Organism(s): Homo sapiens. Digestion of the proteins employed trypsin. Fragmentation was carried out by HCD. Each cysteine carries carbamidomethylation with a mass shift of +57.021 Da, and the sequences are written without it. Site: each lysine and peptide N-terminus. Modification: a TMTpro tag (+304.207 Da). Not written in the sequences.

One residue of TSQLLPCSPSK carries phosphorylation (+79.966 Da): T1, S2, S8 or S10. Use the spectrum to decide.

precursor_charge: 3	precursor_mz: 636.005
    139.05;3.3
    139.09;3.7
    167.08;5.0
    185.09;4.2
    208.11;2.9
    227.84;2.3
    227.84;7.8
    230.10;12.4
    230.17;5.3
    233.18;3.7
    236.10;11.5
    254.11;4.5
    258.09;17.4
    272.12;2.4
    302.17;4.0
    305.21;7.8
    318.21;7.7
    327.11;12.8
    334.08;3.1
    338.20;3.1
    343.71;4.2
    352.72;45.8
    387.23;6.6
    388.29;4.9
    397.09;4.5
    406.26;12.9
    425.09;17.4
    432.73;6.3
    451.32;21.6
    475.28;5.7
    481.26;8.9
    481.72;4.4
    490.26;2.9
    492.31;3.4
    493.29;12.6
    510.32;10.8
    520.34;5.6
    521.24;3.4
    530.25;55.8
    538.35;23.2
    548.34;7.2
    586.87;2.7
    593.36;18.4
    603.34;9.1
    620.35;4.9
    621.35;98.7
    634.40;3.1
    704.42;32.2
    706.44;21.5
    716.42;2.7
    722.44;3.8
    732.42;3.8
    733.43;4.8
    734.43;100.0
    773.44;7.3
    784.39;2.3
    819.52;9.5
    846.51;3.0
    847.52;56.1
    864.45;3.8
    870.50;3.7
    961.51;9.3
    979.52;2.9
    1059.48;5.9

The modification is on S8: TSQLLPCS[+79.9663]PSK. Placement on S8 fits y3++ at 318.21 and y2 at 538.35; placement on S10 does not. The fragment evidence, b3 at 621.35, b4 at 734.43 and b5 at 847.52, agrees with S8 but not with S2. b3 at 621.35, b4 at 734.43 and b5 at 847.52 can be explained by S8 but not by T1.

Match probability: 0.99
Identified fragments: 734.43 = b4 | 621.35 = b3 | 847.52 = b5 | 530.25 = y6++ | 352.72 = y4-H3PO4++ | 704.42 = y4-H3PO4 | 538.35 = y2 | 451.32 = y1 | 706.44 = a4 | 593.36 = a3 | 258.09 = internal-PC | 425.09 = internal-PCS[+79.9663] | 406.26 = b1 | 493.29 = b2 | 230.10 = internal-PC-CO | 819.52 = a5 | 961.51 = y6-H3PO4 | 603.34 = parent-H3PO4+++ | 481.26 = y6-H3PO4++ | 305.21 = cleaved tag | 318.21 = y3++ | 432.73 = y5-H3PO4++ | 1059.48 = y6 | 475.28 = b2-H2O | 520.34 = y2-H2O | 167.08 = internal-PS-H2O | 481.72 = y5++ | 185.09 = internal-PS | 864.45 = y5-H3PO4 | 521.24 = y6-H2O++ | 716.42 = b4-H2O | 784.39 = y4-H2O